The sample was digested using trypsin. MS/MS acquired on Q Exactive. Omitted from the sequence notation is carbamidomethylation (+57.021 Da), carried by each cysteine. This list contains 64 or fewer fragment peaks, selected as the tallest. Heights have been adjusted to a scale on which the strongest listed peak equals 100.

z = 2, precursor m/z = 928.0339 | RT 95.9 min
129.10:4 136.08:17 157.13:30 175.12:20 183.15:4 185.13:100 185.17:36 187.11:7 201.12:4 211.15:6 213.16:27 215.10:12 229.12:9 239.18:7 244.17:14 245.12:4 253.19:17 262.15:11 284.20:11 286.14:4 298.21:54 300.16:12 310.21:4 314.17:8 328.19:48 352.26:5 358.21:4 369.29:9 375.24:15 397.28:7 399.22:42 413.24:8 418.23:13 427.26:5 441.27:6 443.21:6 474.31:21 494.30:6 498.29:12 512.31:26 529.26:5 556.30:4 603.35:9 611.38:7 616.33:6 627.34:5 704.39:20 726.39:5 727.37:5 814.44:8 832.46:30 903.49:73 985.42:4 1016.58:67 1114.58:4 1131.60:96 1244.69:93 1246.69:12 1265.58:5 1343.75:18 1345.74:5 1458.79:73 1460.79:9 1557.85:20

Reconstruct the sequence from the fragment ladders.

Precursor: m/z 928.0339; charge: 2+; neutral mass: 1854.053 Da.

For the y series, read from the C-terminus and start from water plus a proton (19.018):
y1 175.12: +156.10 = R
y2 262.15: +87.03 = S
y3 375.24: +113.09 = L/I
y4 474.31: +99.07 = V
y5 603.35: +129.04 = E
y6 704.39: +101.04 = T
y7 832.46: +128.07 = Q
y8 903.49: +71.03 = A
y9 1016.58: +113.09 = L/I
y10 1131.60: +115.02 = D
y11 1244.69: +113.09 = L/I
y12 1343.75: +99.06 = V
y13 1458.79: +115.04 = D
y14 1557.85: +99.06 = V
Gap from the last y ion to MH+: 297.21 = an unresolved gap

Here is the b series, read from the N-terminus and starting from a proton (1.007):
b2 185.13: +184.12 = possibly A + L/I (order not shown)
b3 298.21: +113.08 = L/I
b4 397.28: +99.07 = V
b5 512.31: +115.03 = D
b6 611.38: +99.07 = V

That gives <184.12>LVDVLDLAQTEVLSR; these steps do not settle the rest. Mass does not tell L from I, so L stands for either.

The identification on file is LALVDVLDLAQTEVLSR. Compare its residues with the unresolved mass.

The gap of 184.12 is LA, calculated 184.121.
The peptide's calculated mass is 1854.046 Da.

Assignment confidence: confident
Assignments: 175.12 (y1), 262.15 (y2), 375.24 (y3), 474.31 (y4), 603.35 (y5), 704.39 (y6), 832.46 (y7), 903.49 (y8), 1016.58 (y9), 1131.60 (y10), 1244.69 (y11), 1343.75 (y12), 1458.79 (y13), 1557.85 (y14), 185.13 (b2), 298.21 (b3), 397.28 (b4), 512.31 (b5), 611.38 (b6), 245.12 (y2-17), 358.21 (y3-17), 814.44 (y7-18), 1114.58 (y10-17), 494.30 (b5-18), 157.13 (a2), 369.29 (a4), 185.17 (int(LV-28)), 187.11 (int(VD-28)), 201.12 (int(LS)), 213.16 (int(LV)), 215.10 (int(VD)), 229.12 (int(LD)), 284.20 (int(ALV)), 300.16 (int(DLA)), 314.17 (int(VDV)), 328.19 (int(LVD)), 399.22 (int(ALVD)), 413.24 (int(LDLA)), 427.26 (int(LVDV)), 441.27 (int(VLDL))